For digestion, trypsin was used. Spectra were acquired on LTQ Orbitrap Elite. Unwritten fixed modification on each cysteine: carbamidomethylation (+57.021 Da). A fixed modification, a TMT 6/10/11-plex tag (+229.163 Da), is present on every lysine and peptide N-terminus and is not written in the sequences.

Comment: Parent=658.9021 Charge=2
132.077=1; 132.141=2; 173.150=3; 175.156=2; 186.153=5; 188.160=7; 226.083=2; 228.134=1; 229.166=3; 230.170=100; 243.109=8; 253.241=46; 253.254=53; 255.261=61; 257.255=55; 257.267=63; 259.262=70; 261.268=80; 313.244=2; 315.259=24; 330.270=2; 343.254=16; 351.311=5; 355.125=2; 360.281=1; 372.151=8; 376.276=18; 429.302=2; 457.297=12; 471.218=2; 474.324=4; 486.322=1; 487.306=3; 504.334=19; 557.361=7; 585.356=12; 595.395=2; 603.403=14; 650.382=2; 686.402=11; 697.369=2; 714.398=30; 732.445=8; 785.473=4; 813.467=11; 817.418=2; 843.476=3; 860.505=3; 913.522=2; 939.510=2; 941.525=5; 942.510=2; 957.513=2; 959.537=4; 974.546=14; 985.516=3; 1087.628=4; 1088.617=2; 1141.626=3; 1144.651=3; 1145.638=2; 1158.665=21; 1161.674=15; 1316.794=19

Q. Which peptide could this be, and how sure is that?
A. INQEVQK
Estimated confidence: very high, 99%

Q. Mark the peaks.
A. 230.17 -> intact tag, 315.26 -> a1, 343.25 -> b1, 372.15 -> int(NQE), 376.28 -> y1, 429.30 -> a2, 457.30 -> b2, 471.22 -> int(NQEV), 486.32 -> y2-H2O, 487.31 -> y2-NH3, 504.33 -> y2, 557.36 -> a3, 585.36 -> b3, 603.40 -> y3, 650.38 -> p-NH3++, 686.40 -> a4, 697.37 -> b4-NH3, 714.40 -> b4, 732.45 -> y4, 785.47 -> a5, 813.47 -> b5, 843.48 -> y5-NH3, 860.51 -> y5, 941.53 -> b6, 957.51 -> y6-NH3, 974.55 -> y6, 1316.79 -> p

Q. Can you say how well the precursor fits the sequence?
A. Calculated m/z: 658.9005; error: +2.4 ppm.

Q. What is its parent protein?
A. Aspartate beta-hydroxylase (MGAL_10B069018, A0A8B6BDF7), residues 611 to 617.

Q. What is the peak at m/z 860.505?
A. m/z 860.505 = y5; the last 5 residues (QEVQK), charge 1+.

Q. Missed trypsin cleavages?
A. There are none.